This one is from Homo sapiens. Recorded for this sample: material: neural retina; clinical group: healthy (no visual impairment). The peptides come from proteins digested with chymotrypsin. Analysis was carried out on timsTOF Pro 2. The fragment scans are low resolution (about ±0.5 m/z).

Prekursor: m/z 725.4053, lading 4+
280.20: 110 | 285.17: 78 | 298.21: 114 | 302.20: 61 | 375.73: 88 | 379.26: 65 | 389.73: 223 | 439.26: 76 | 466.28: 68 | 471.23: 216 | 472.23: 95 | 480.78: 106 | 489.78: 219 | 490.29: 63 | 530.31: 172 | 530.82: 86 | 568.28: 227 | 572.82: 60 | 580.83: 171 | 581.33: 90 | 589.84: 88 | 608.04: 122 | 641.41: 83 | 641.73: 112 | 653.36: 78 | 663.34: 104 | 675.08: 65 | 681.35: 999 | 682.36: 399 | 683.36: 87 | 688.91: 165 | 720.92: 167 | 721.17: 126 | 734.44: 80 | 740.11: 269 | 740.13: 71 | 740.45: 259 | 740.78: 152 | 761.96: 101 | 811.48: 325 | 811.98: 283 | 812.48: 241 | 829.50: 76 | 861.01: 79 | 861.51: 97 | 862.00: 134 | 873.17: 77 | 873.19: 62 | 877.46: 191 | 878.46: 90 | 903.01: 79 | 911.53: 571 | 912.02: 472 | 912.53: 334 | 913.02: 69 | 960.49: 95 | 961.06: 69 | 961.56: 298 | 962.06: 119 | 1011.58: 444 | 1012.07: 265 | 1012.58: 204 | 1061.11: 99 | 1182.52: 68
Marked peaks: y6 (734.44) | y14²⁺ (811.48) | y15²⁺ (861.01) | y16²⁺ (911.53) | y17²⁺ (961.06) | y17³⁺ (641.41) | y18²⁺ (1011.58) | y18³⁺ (675.08) | y19²⁺ (1061.11) | y20³⁺ (740.45) | b2 (285.17) | b4 (471.23) | b5 (568.28) | b6 (681.35) | b7²⁺ (389.73) | b8 (877.46) | b8²⁺ (439.26) | b9²⁺ (489.78) | b11²⁺ (589.84) | b6-H2O (663.34) | b9-H2O (960.49) | a6 (653.36) | precursor-H2O⁴⁺ (720.92) | b6+i (682.36) | b8+i (878.46)
Peptide candidates:
- FHGEPIPVTVTVTNNTEKTVKKIKAF (prob. 0.99)
Modifications: none; Molecular formula: C133H216N34O38; Monoisotopic mass: 2897.6015 Da; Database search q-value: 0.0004; Organism: Homo sapiens; Neutral mass: 2897.592 Da; Order not fixed by the main ion series: F1-H2, G3-E4, T13-V20, K21-F26